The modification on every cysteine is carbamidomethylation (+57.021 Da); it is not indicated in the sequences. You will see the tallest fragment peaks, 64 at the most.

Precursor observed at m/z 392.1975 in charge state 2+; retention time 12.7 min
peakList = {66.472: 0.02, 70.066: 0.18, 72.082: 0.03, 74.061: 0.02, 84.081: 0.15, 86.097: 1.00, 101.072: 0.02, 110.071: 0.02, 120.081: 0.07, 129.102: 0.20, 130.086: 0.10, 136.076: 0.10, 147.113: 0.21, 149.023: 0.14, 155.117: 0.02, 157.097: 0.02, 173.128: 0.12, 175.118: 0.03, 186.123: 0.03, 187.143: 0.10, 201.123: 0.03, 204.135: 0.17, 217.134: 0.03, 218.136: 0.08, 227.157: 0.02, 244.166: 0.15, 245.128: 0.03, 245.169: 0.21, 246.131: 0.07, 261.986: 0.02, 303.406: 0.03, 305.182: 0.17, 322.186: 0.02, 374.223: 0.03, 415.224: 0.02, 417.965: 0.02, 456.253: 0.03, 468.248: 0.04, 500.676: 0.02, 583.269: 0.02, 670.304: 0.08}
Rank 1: LSDYTGK (prob. 99%)
PTMs: none
Molecular formula: C34H54N8O13
Monoisotopic mass: 782.3810 Da
Error: -0.7 ppm
Explained intensity: 63%
Backbone bonds with an ion: 6 of 6
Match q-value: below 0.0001
Source protein: Peroxiredoxin-2 (PRDX2, A0ABI8ARQ5)
Taxon: Felis catus
Observed mass: 782.380 Da
Explained peaks: Imm-T at 74.061, Imm-K-NH3 at 84.081, Imm-L/I at 86.097, y1-H2O at 129.102, y1-NH3 at 130.086, Imm-Y at 136.076, y1 at 147.113, a2 at 173.128, y2-H2O at 186.123, b2 at 201.123, y2 at 204.135, y3 at 305.182, y4 at 468.248, y5 at 583.269, y6 at 670.304

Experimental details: In terms of species, the sample is from Felis catus. Sample details: material: brain tissue; health: healthy. Protease: trypsin. These are HCD spectra acquired on Q Exactive HF.